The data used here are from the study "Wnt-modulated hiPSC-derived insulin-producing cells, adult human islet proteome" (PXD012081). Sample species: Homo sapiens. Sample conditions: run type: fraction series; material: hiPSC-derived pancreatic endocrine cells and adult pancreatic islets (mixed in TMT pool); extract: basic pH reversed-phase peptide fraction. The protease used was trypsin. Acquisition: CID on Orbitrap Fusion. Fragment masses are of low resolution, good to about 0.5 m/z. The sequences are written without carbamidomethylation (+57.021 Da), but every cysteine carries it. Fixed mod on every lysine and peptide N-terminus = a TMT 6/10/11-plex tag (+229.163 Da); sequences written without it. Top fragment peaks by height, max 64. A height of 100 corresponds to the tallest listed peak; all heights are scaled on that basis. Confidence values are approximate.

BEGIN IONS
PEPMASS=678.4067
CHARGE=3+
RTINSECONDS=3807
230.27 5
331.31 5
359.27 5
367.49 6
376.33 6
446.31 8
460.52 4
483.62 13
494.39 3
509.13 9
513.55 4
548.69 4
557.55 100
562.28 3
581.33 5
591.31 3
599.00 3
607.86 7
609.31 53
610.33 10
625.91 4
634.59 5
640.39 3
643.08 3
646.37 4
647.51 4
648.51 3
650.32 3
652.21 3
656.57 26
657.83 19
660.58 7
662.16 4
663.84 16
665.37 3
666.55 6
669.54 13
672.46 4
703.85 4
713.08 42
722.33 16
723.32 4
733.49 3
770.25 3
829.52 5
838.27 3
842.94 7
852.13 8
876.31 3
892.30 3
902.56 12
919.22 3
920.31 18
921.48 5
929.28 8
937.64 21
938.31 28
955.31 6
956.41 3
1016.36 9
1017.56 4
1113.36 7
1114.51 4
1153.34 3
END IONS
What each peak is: y2 733.49 | y5 1016.36 | y7^2 607.86 | y8^2 656.57 | y9^2 713.08 | y11^2 852.13 | b3 609.31 | b4 722.33 | b6 920.31 | b7^2 509.13 | b11^2 829.52 | y6^2 or b8^2 557.55 | b3 iso1 610.33 | b4 iso1 723.32 | b6 iso1 921.48
Top hit: TYDLPTPPGEKK (confidence 90%)
Modified residues: only the fixed ones
Elemental formula: C85[13C]12H156N17[15N]3O26
Precursor error: +8.3 ppm
Share of listed intensity explained: 51%
Cleavages seen: 8 of 11
Organism: Homo sapiens
Observed mass: 2032.198 Da
Specificity: one end was not made by the enzyme
Order not shown by the fragments: Y2-D3, P8-E10